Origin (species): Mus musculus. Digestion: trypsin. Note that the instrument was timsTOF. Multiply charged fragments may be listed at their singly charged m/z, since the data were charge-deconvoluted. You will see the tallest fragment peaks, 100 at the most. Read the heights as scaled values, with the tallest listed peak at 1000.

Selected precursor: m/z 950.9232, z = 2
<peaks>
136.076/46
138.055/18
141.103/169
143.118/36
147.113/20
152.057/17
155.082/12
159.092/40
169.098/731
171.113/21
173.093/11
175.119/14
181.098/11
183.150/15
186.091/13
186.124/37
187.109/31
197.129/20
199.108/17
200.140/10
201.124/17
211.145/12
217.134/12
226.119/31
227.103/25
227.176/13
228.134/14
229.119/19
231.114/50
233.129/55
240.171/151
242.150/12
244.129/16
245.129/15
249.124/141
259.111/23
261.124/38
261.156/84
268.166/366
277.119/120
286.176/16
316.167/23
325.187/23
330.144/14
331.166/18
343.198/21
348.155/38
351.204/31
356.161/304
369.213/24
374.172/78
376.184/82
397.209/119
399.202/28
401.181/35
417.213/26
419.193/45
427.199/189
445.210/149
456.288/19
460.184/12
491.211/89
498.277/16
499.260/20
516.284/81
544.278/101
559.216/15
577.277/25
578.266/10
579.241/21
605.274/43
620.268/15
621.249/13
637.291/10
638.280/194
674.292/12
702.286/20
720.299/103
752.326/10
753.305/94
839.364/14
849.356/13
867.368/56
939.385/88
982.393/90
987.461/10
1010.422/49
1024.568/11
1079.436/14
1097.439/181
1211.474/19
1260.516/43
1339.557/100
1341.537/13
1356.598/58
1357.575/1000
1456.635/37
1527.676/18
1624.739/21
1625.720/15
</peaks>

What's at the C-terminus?
K (lysine).

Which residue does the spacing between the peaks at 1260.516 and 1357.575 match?
Peak-to-peak difference 97.059; matches proline (P), residue mass 97.053.

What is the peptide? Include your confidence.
{"EFPAVPYSAWDFN(deam)DNK": 0.99}

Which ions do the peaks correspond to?
m/z 1357.575: y11
m/z 169.098: int PA
m/z 268.166: int PAV
m/z 356.161: b3-H2O
m/z 638.280: y5
m/z 427.199: b4-H2O
m/z 141.103: int PA-CO
m/z 445.210: b4
m/z 249.124: a2
m/z 277.119: b2
m/z 720.299: int PYSAWD
m/z 544.278: b5
m/z 1339.557: y11-H2O
m/z 753.305: y6
m/z 491.211: y4
m/z 939.385: y7
m/z 261.156: y2
m/z 376.184: y3
m/z 516.284: a5
m/z 374.172: b3
m/z 233.129: int PY-CO
m/z 1010.422: y8
m/z 136.076: imm. Y
m/z 419.193: int PYSA
m/z 605.274: int PYSAW
m/z 1260.516: y10
m/z 159.092: imm. W
m/z 261.124: int PY
m/z 348.155: int PYS
m/z 1456.635: y12
m/z 143.118: int AV-CO
m/z 417.213: a4
m/z 316.167: int FPA
m/z 259.111: b2-H2O
m/z 171.113: int AV
m/z 1624.739: y14
m/z 197.129: int VP
m/z 147.113: y1
m/z 1527.676: y13
m/z 244.129: y2-NH3
m/z 620.268: y5-H2O
m/z 245.129: int FP
m/z 1079.436: y9-H2O
m/z 330.144: int PYS-H2O
m/z 621.249: y5-NH3
m/z 217.134: int FP-CO
m/z 460.184: int SAWD

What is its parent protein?
Pancreatic alpha-amylase 2a5 (Amy2a5, P00688), residues 140 to 155 (shared; other genes: 3).

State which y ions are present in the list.
y1, y2, y3, y4, y5, y6, y7, y8, y10, y11, y12, y13 and y14.

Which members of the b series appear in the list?
b2, b3, b4 and b5.

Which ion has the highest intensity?
The ion at m/z 1357.575 is y11, corresponding to the last 11 residues (PYSAWDFNDNK), charge 1+.